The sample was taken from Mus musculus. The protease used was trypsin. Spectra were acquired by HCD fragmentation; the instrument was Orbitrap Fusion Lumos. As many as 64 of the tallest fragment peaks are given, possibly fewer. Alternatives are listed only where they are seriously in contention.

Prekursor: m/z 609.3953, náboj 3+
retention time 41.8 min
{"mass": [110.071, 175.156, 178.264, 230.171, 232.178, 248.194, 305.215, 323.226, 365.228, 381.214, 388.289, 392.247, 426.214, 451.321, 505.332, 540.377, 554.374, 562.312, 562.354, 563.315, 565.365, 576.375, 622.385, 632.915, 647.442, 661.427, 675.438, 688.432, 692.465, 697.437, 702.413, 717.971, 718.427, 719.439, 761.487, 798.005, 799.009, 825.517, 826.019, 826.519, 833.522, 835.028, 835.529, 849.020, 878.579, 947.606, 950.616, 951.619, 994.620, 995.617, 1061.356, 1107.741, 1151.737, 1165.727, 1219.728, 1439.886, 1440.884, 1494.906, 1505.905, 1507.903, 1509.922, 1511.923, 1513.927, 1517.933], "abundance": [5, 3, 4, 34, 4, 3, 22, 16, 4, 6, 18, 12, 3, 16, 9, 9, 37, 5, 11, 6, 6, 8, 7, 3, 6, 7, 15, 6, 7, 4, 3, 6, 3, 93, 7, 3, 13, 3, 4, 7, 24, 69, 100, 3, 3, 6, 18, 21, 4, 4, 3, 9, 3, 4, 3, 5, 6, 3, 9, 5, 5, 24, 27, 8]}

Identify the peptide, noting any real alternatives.
(+304.21)-SLGLK(+304.21)PGNK(+304.21) (confidence 0.99)

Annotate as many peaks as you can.
305.215: cleaved tag, 392.247: b1, 451.321: y1, 505.332: b2, 554.374: b5^2, 562.354: b3, 565.365: y2, 576.375: y5^2, 622.385: y3, 632.915: y6^2, 647.442: a4, 661.427: y7^2, 675.438: b4, 688.432: b8^2, 702.413: y4-NH3, 717.971: y8^2, 719.439: y4, 1107.741: b5, 1151.737: y5